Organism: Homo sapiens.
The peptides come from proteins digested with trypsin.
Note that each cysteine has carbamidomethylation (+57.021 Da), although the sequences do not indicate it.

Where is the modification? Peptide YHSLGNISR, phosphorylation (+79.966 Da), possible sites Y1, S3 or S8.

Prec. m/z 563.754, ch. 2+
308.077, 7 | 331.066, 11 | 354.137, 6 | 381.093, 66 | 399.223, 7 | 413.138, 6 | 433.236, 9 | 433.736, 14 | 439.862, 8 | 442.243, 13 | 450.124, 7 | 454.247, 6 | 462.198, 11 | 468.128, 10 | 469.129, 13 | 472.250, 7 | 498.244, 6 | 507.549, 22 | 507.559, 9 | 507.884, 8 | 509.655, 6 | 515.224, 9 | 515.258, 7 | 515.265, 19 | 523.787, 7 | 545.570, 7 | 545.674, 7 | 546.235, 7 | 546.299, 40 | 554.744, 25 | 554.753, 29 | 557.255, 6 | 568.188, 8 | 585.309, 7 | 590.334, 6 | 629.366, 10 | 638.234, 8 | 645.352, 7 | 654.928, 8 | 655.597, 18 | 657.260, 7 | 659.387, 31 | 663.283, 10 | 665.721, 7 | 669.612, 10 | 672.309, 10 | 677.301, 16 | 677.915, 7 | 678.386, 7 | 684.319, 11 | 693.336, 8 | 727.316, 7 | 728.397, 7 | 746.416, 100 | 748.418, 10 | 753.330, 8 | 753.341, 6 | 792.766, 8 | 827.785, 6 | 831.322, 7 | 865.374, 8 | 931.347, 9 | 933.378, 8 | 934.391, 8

site: Y1 | peptide: Y[+79.9663]HSLGNISR. Y1 fits b2 at 381.093, y8 2+ at 442.243 and y7 at 746.416; the alternative, S3, fails to. The ions b2 at 381.093, y5 at 546.299 and y7 at 746.416 fit Y1 and not S8.

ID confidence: 99%
Ions assigned: y7 = 746.416, b2 = 381.093, y5 = 546.299, y6 = 659.387, p-H2O 2+ = 554.753, y8 2+ = 442.243, b3 = 468.128, y8-H2O 2+ = 433.236, b8-H2O = 934.391, b5 = 638.234, b7 = 865.374, y7-H2O = 728.397, y4-NH3 = 472.250, b3-H2O = 450.124